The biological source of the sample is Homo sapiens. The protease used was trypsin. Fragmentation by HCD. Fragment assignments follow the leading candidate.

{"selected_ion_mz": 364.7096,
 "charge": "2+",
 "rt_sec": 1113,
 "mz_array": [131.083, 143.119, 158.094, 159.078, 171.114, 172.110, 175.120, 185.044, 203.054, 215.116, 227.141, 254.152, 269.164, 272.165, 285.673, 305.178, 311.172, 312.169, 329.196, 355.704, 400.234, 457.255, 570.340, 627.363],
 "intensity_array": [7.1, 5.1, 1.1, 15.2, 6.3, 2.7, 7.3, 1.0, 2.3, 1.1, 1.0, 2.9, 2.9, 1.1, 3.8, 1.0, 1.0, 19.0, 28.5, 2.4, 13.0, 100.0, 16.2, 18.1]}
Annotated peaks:
a2	131.083
int(GL-CO)	143.119
y1-NH3	158.094
b2	159.078
int(GL)	171.114
y1	175.120
y2-NH3	215.116
b3-H2O	254.152
b3	272.165
y6++	285.673
b4-H2O	311.172
y3-NH3	312.169
y3	329.196
p-H2O++	355.704
y4	400.234
y5	457.255
y6	570.340
y7	627.363
Proposed peptides:
1) TGLGAPGR 99%
Calculated monoisotopic mass: 727.3977 Da
Mass error: +9.5 ppm
Intensity explained: 96%
Protein match: Folliculin-interacting protein 1 (FNIP1, Q8TF40)
Position in protein: 14-21
Precursor neutral mass: 727.405 Da
Residues whose order the peaks leave open: P6-G7